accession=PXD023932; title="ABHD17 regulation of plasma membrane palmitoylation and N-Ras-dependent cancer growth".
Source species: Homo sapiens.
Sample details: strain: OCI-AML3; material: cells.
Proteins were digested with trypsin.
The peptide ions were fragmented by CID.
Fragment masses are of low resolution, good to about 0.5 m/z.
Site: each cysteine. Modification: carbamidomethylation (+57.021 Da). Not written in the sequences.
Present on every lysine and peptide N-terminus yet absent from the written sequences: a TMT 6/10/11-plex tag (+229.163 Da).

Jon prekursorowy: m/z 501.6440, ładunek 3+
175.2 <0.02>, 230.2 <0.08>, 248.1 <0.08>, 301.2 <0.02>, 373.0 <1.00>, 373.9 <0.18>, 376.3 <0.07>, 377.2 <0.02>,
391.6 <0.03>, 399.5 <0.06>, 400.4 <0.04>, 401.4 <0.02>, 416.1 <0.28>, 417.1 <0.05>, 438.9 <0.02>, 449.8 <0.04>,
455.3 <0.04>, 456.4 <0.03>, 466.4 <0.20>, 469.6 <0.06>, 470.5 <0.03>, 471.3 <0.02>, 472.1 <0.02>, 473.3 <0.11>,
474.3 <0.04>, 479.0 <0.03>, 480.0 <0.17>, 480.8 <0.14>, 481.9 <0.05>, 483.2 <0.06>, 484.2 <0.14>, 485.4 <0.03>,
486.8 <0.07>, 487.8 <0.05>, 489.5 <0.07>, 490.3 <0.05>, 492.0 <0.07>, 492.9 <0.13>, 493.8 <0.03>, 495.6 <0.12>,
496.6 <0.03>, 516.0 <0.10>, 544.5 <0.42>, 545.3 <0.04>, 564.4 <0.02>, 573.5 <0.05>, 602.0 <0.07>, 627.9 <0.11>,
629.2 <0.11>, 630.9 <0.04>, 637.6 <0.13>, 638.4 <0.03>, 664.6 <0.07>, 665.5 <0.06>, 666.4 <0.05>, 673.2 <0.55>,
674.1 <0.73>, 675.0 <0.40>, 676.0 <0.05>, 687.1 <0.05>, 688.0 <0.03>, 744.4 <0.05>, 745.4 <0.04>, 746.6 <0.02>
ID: ADAGEKPK
Confidence in the match: almost certain, 99%
PTMs: only the fixed ones
Molecular formula: C58[13C]12H118N13[15N]3O19
Calculated mass: 1501.9073 Da
Intensity explained: 28%
Backbone bonds with an ion: 6 of 7
Protein: Glutamine--tRNA ligase (QARS1, P47897)
Residues: 668-675
Precursor neutral mass: 1501.910 Da
Assigned peaks:
ion	m/z
b1	301.2
y1	376.3
y1 13C	377.2
b2	416.1
b2 13C	417.1
y2	473.3
y2 13C	474.3
y4²⁺	480.0
prec-H2O³⁺	495.6
b6²⁺	516.0
y6²⁺	544.5
b5	673.2